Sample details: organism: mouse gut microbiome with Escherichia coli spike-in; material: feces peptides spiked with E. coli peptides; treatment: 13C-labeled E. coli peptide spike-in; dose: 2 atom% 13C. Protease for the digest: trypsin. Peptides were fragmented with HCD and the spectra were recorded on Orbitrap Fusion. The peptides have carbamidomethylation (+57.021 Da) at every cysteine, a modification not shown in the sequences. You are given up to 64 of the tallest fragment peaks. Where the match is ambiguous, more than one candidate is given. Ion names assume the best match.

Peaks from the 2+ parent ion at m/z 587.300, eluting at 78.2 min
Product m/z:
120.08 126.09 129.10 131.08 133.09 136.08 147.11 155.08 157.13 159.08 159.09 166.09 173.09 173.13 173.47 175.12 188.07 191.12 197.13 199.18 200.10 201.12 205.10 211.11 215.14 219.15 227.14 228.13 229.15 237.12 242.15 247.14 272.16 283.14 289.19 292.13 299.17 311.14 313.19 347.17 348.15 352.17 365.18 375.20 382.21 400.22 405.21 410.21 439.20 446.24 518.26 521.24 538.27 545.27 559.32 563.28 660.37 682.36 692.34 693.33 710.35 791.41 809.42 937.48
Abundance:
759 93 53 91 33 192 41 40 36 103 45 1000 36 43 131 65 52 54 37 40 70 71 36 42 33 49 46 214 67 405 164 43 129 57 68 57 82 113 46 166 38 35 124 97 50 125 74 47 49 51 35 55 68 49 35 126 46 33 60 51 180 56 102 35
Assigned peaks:
120.08,Imm-F
131.08,a2
136.08,Imm-Y
159.08,b2
166.09,y1
200.10,int. QA
219.15,int. FV-CO
228.13,int. VQ
237.12,y2
242.15,int. LQ
247.14,int. FV
272.16,b3
283.14,int. YF-CO
292.13,int. QY
299.17,int. VQA
311.14,int. YF
313.19,int. ALQ
347.17,y3-H2O
348.15,y3-NH3
365.18,y3
375.20,int. FVQ
382.21,b4-H2O
400.22,b4
405.21,int. LQY
410.21,int. YFV
439.20,int. QYF
446.24,y4-H2O
538.27,int. QYFV
545.27,b5-H2O
563.28,b5
682.36,a6
692.34,b6-H2O
693.33,b6-NH3
710.35,b6
791.41,b7-H2O
809.42,b7
937.48,b8
Peptide candidates: {"SALQYFVQAF": "firm, 99%"}
PTMs: none | Formula: C57H80N12O15 | Calculated mass: 1172.5866 Da | Explained intensity: 79% | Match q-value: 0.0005 | Neutral mass: 1172.585 Da | Termini: one end was not made by the enzyme